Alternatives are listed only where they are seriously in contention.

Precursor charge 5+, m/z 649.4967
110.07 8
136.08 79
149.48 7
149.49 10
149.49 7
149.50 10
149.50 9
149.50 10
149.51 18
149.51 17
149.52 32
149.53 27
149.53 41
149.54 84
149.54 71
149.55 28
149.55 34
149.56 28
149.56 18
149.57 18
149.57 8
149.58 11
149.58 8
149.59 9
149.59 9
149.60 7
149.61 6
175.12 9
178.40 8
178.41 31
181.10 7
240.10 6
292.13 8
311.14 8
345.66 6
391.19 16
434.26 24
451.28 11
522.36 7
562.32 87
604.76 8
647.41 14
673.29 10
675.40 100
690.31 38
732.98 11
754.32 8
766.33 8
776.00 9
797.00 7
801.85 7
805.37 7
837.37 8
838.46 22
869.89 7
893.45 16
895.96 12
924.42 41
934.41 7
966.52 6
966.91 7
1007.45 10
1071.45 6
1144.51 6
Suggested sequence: (+304.21)-EQLYQQAM(+15.99)EEAAWHHM(+15.99)PHPSDSER 99%
Modifications: a TMTpro tag on the N-terminus, oxidation on M8 and oxidation on M16 | Explained intensity: 43% | Taxon: Homo sapiens | Measured neutral mass: 3242.447 Da | Residues the ladder does not order: Q6-E10, P17-H18, P19-D21, S22-E23
Fragment annotation:
  675.40 b3
  562.32 b2
  136.08 immonium Y
  924.42 y8
  690.31 y6
  434.26 b1
  838.46 b4
  391.19 y3
  647.41 a3
  673.29 y11^2
  1007.45 y9-CH4SO
  175.12 y1
  837.37 y14^2
  110.07 immonium H
  604.76 y10^2
  292.13 internal YQ
  766.33 y12^2
  801.85 y13^2
  805.37 y14-CH4SO^2
  345.66 y6^2
  966.52 b5
  1071.45 y9
  1144.51 y10-CH4SO

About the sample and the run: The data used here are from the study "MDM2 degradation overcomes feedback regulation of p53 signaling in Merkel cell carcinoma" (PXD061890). Derived from Homo sapiens. Protease: trypsin. The instrument in this experiment was Orbitrap Fusion Lumos; ions were fragmented by HCD.